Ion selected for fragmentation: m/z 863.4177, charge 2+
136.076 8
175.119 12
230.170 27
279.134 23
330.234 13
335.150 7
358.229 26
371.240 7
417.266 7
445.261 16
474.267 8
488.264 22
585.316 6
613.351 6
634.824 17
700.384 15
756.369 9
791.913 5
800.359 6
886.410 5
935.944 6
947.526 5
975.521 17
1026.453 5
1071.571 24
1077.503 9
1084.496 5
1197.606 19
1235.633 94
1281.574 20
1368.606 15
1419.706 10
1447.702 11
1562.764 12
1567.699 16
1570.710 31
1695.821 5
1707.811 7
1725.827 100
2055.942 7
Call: (+229.16)-QSPASPERDYSPY, probability 0.99
Modifications: a TMT 6/10/11-plex tag on the N-terminus
Elemental formula: C73[13C]4H113N18[15N]O26
Error: -0.0 ppm
Intensity explained: 49%
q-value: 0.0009
Protein: Keratin, type I cytoskeletal 13 (KRT13, P13646)
Taxon: Homo sapiens
Cleavage: one end was not made by the enzyme
Peak identities: 279.134 is y_2 | 800.359 is y_6 | 1026.453 is y_8 | 1281.574 is y_11 | 1368.606 is y_12 | 358.229 is b_1 | 445.261 is b_2 | 613.351 is b_4 | 700.384 is b_5 | 1197.606 is b_9 | 1447.702 is b_11 | 330.234 is a_1 | 417.266 is a_2 | 1419.706 is a_11 | 1725.827 is precursor | 136.076 is immonium Y | 230.170 is intact tag

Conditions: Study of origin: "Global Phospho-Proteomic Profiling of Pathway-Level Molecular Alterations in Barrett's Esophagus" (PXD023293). This sample is of Homo sapiens origin. Protein digestion was performed with trypsin. The mass spectrometer was Q Exactive HF-X. Multiply charged fragments may be listed at their singly charged m/z, since the data were charge-deconvoluted.